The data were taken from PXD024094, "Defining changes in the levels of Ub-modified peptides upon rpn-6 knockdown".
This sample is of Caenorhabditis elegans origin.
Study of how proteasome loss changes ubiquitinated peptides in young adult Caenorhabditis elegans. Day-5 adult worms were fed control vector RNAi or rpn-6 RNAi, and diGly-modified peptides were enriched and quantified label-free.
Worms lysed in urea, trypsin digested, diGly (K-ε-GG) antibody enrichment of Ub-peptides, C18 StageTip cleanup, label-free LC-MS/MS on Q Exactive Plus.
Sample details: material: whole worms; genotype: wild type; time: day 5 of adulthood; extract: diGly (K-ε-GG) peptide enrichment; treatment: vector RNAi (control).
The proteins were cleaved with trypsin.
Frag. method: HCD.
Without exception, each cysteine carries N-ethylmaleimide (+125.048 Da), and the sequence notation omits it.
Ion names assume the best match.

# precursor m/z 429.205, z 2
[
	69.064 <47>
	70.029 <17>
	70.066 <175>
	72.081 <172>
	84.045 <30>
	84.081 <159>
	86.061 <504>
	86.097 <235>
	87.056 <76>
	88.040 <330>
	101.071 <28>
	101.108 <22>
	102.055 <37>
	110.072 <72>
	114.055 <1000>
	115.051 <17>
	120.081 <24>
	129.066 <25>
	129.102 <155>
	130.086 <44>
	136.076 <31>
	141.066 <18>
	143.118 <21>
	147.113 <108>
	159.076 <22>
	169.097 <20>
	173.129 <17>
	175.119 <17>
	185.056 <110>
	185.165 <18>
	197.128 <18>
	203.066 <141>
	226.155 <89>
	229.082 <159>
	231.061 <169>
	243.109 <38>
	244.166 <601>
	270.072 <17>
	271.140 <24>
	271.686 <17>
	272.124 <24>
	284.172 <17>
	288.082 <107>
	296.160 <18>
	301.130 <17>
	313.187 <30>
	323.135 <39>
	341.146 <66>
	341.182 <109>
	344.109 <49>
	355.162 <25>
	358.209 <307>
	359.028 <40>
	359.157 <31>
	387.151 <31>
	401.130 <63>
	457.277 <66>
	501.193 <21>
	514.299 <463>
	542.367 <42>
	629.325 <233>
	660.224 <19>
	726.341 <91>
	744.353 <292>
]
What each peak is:
- y1 +K, 147.113
- y2 +P, 244.166
- y3 +N, 358.209
- y4 +V, 457.277
- y5 +G, 514.299
- y6 +D, 629.325
- y7 +D, 744.353
- b1 +(+42.01)-A, 114.055
- b2 +D, 229.082
- b3 +D, 344.109
- b4 +G, 401.130
- y1-H2O, 129.102
- y1-NH3, 130.086
- y2-H2O, 226.155
- y3-NH3, 341.182
- y7-H2O, 726.341
- a1, 86.061
- int DD-CO, 203.066
- int DD, 231.061
- int GVN, 271.140
- int DGV, 272.124
- int DDG, 288.082
- int DDGV, 387.151
- imm(P), 70.066
- imm(V), 72.081
- imm(K-NH3), 84.081
- imm(N), 87.056
- imm(D), 88.040
- imm(K), 101.108
Likeliest peptide: (+42.01)-ADDGVNPK
Conf.: 99%
Not ruled out: -
Modifications: acetylation on the N-terminus
Monoisotopic mass: 856.3927 Da
Explained intensity: 82%
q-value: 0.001
Protein match: Small nuclear ribonucleoprotein associated homolog 13 (snu-13, Q21568)
Protein positions: 2-9
Taxon: Caenorhabditis elegans
Neutral mass: 856.395 Da
Stretches of unproven order: none